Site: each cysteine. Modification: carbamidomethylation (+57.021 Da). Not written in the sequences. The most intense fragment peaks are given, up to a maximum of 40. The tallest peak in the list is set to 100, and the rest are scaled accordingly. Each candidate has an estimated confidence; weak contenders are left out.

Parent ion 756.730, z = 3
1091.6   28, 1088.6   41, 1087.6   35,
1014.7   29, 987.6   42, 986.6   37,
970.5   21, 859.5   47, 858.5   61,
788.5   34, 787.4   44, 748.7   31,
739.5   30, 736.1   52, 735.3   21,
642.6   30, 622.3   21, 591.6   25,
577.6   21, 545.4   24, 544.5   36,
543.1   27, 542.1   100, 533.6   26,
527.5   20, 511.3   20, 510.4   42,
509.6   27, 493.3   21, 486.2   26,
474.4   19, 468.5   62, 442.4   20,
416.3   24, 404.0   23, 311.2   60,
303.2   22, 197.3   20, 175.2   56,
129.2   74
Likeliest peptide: KLENHLAEM(+15.99)VTQANEQLKR
Estimated probability: 0.70
Alternative assignments: KLENHLSEMVTQANEQLKR, 0.25
The fragments do not clearly separate these candidates.
Measured neutral mass: 2267.168 Da
Marked peaks (best match):
* 175.2 = y1
* 303.2 = y2
* 416.3 = y3
* 787.4 = y6
* 858.5 = y7
* 986.6 = y8
* 1087.6 = y9
* 622.3 = b5
* 404.0 = b7++
* 468.5 = b8++
* 542.1 = b9++
* 591.6 = b10++
* 527.5 = y4-NH3
* 544.5 = y4 or y9++

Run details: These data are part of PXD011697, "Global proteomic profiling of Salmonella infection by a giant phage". Experimental condition: organism: Salmonella enterica serovar Typhimurium; material: cells; medium: M9CA medium with glucose. Cleavage enzyme: trypsin. These spectra were measured on Orbitrap Fusion Lumos. MS2 resolution: low (0.5 m/z tolerance).